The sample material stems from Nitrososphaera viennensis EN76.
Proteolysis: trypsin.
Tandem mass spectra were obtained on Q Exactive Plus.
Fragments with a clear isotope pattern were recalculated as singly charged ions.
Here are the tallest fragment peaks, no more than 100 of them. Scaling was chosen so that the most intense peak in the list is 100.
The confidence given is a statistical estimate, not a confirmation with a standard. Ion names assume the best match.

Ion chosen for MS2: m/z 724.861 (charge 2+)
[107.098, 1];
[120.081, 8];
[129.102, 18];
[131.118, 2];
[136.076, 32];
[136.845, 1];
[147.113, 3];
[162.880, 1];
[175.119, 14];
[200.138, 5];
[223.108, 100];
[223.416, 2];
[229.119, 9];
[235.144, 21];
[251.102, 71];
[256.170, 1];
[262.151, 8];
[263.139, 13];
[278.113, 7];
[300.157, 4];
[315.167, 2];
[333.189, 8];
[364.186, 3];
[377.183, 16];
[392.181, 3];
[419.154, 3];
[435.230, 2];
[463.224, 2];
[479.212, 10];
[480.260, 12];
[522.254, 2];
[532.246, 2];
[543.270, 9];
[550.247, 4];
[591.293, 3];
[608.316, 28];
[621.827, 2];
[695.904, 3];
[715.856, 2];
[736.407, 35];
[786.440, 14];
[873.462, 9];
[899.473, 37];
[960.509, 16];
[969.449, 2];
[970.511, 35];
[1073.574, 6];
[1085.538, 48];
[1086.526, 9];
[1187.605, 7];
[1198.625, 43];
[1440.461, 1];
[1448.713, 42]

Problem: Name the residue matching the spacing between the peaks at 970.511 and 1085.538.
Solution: Measured gap 115.027 versus residue mass 115.027: a match to aspartate (D).

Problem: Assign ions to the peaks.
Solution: 175.119 [y1] | 262.151 [y2] | 333.189 [y3] | 480.260 [y4] | 608.316 [y5] | 736.407 [y6] | 899.473 [y7] | 970.511 [y8] | 1085.538 [y9] | 543.270 [y9++] | 1198.625 [y10] | 251.102 [b2] | 364.186 [b3] | 479.212 [b4] | 550.247 [b5] | 463.224 [y4-NH3] | 591.293 [y5-NH3] | 532.246 [b5-H2O] | 223.108 [a2] | 522.254 [a5] | 715.856 [prec-H2O++] | 1448.713 [prec] | 229.119 [internal LD] | 300.157 [internal LDA] | 392.181 [internal YLD] | 120.081 [imm. F] | 136.076 [imm. Y]

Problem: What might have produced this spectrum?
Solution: SYLDAYKQFASR
Reliability: very strong, 99%